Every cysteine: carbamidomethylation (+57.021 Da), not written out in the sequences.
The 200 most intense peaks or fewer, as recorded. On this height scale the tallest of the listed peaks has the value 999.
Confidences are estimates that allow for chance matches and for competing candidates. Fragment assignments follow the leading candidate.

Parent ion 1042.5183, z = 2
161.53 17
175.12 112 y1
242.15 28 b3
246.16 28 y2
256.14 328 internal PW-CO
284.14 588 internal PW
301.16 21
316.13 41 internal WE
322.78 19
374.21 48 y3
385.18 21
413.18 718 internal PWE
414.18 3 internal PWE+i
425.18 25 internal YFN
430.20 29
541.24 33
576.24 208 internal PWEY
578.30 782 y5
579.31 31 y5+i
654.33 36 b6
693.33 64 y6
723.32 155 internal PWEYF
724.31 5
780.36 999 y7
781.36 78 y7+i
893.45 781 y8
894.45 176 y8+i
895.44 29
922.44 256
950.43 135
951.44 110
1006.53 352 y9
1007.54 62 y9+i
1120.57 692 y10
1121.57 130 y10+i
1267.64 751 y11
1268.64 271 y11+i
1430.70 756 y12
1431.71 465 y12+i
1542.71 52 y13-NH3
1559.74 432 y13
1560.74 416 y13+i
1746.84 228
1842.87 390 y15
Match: AGIPWEYFNLISN(deam)GFQAR
Probability: 99%
Modifications: deamidation on N13
Theoretical neutral mass: 2083.0163 Da
Share of listed intensity explained: 92%
Measured neutral mass: 2083.022 Da
Residues whose order the peaks leave open: A1-I3, P4-W5, G14-F15

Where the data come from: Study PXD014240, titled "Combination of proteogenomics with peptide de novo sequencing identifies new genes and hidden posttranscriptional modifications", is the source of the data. Sample species: Sordaria macrospora. Mycelium ground in liquid nitrogen, buffer extraction, ethanol precipitation, trypsin or GluC digestion; fractionated peptides on Ultimate 3000 nanoLC with Q Exactive HF, or unfractionated on Orbitrap Fusion Lumos for label-free quantification and PRM; PEAKS searches. The enzyme used for digestion was trypsin.